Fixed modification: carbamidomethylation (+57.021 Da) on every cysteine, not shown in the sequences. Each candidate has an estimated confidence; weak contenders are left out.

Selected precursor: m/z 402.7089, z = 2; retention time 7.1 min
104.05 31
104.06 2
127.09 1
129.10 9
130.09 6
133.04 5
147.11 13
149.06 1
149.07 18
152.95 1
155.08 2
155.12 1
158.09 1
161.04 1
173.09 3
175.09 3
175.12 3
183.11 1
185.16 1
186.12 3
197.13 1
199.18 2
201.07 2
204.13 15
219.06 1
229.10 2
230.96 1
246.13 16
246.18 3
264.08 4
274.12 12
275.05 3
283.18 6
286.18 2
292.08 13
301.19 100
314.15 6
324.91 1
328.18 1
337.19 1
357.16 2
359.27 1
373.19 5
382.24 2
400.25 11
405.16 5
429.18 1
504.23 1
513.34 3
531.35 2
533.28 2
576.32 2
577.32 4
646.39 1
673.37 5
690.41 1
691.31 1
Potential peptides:
* MCLVPGK 99%
Modified residues: only the fixed ones
Calculated mass: 803.4034 Da
Intensity explained: 77%
Cleavages seen: 6 of 6
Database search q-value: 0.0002
Neutral mass: 803.403 Da
Stretches of unproven order: none
Ions assigned:
104.05 immonium M
127.09 int PG-CO
129.10 y1-H2O+
130.09 y1-NH3+
133.04 immonium C(cam)
147.11 y1+
155.08 int PG
186.12 y2-H2O+
197.13 int VP
204.13 y2+
246.13 int CL-CO
264.08 a2+
274.12 int CL
283.18 y3-H2O+
292.08 b2+
301.19 y3+
337.19 y6++
373.19 int CLV
382.24 y4-H2O+
400.25 y4+
405.16 b3+
504.23 b4+
513.34 y5+
673.37 y6+

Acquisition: The sample: material: cells. The digesting enzyme was trypsin. Instrument for these spectra: Orbitrap Fusion Lumos.